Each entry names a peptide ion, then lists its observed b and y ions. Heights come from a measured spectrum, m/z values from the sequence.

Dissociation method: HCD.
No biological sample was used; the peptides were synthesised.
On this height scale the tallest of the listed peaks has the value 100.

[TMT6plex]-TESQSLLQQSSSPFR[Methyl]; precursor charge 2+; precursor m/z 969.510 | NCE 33
* 189.13 [68] y1
* 331.22 [65] b1
* 433.26 [37] y3
* 460.26 [96] b2
* 520.29 [21] y4
* 547.29 [42] b3
* 607.32 [17] y5
* 675.35 [78] b4
* 694.35 [41] y6
* 762.38 [63] b5
* 822.41 [46] y7
* 875.47 [100] b6
* 950.47 [74] y8
* 988.55 [96] b7
* 1063.55 [55] y9
* 1116.61 [61] b8
* 1176.64 [30] y10
* 1244.67 [32] b9
* 1263.67 [57] y11
* 1331.70 [20] b10
* 1391.73 [22] y12
* 1418.73 [14] b11
* 1478.76 [56] y13
* 1505.76 [29] b12
* 1607.80 [31] y14
* 1749.89 [9] b14

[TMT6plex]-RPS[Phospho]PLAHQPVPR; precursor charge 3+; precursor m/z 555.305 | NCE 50
* 175.12 [100] y1
* 193.64 [28] b1 2+
* 242.17 [43] b2 2+
* 272.17 [61] y2
* 371.24 [9] y3
* 386.27 [29] b1
* 430.73 [4] b5 2+
* 459.27 [8] y8 2+
* 466.25 [3] b6 2+
* 468.29 [84] y4
* 534.78 [4] b7 2+
* 596.35 [24] y5
* 733.41 [9] y6
* 804.45 [12] y7
* 1014.58 [5] y9

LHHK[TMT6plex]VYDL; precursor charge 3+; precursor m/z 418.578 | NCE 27
* 132.10 [46] y1
* 247.13 [38] y2
* 251.15 [62] b2
* 373.24 [49] b4 2+
* 388.21 [16] b3
* 410.19 [5] y3
* 422.77 [100] b5 2+
* 502.29 [6] y6 2+
* 504.30 [38] b6 2+
* 561.82 [89] b7 2+
* 570.82 [14] y7 2+

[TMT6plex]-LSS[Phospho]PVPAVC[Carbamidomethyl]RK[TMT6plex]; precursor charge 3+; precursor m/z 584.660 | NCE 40
* 266.69 [3] y2 2+
* 343.25 [43] b1
* 346.71 [4] y3 2+
* 376.28 [53] y1
* 396.24 [4] y4 2+
* 430.29 [17] b2
* 480.29 [100] y6 2+
* 529.82 [4] y7 2+
* 578.35 [71] y8 2+
* 791.48 [6] y4
* 793.41 [10] b5
* 862.51 [4] y5
* 959.57 [42] y6
* 1155.69 [4] y8

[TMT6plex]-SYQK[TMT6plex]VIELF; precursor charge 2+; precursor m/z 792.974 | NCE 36
* 166.09 [3] y1
* 279.17 [3] y2
* 317.20 [12] b1
* 480.27 [8] b2
* 483.29 [32] b4 2+
* 532.83 [59] b5 2+
* 589.37 [50] b6 2+
* 608.32 [12] b3
* 653.89 [100] b7 2+
* 710.43 [21] b8 2+
* 965.58 [5] b4
* 977.62 [4] y6
* 1064.65 [4] b5
* 1105.68 [3] y7
* 1177.73 [2] b6
* 1268.75 [3] y8
* 1306.78 [2] b7